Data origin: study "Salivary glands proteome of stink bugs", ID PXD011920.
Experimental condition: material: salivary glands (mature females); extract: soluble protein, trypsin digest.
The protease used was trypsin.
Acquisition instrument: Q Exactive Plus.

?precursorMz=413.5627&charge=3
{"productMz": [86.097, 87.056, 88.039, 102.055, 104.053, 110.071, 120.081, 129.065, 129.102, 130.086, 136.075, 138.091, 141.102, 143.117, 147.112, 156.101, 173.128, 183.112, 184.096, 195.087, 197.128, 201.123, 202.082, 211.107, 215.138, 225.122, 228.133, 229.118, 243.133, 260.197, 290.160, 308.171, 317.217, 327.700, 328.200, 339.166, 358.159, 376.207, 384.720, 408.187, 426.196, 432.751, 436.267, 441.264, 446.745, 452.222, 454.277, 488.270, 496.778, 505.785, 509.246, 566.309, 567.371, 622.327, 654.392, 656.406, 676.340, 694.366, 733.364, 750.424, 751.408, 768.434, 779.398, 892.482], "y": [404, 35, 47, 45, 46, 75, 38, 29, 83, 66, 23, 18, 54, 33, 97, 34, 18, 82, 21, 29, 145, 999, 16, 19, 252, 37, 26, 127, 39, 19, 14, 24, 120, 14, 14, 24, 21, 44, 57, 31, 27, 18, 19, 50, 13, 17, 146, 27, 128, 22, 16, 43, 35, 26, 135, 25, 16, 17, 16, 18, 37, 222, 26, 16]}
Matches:
1. DLEINSIHGLK: 99%
PTMs: none
Molecular formula: C54H91N15O18
Monoisotopic mass: 1237.6667 Da
Precursor error: -0.3 ppm
Order not fixed by the main ion series: D1-L2, S6-I7
Annotation: 201.123 (a2) | 86.097 (Imm-L/I) | 215.138 (internal LE-CO) | 768.434 (y7) | 454.277 (y4) | 654.392 (y6) | 496.778 (y9-H2O^2) | 229.118 (b2) | 317.217 (y3) | 147.112 (y1) | 129.102 (y1-H2O) | 110.071 (Imm-H) | 130.086 (y1-NH3) | 384.720 (y7^2) | 441.264 (y8^2) | 88.039 (a1) | 102.055 (Imm-E) | 376.207 (y7-NH3^2) | 243.133 (internal LE) | 225.122 (internal LE-H2O) | 751.408 (y7-NH3) | 87.056 (Imm-N) | 195.087 (internal HG) | 228.133 (internal IN) | 308.171 (internal IHG) | 505.785 (y9^2) | 358.159 (b3) | 260.197 (y2) | 436.267 (y4-H2O) | 211.107 (b2-H2O) | 432.751 (y8-NH3^2) | 750.424 (y7-H2O) | 452.222 (internal NSIH) | 202.082 (internal NS) | 327.700 (y6^2)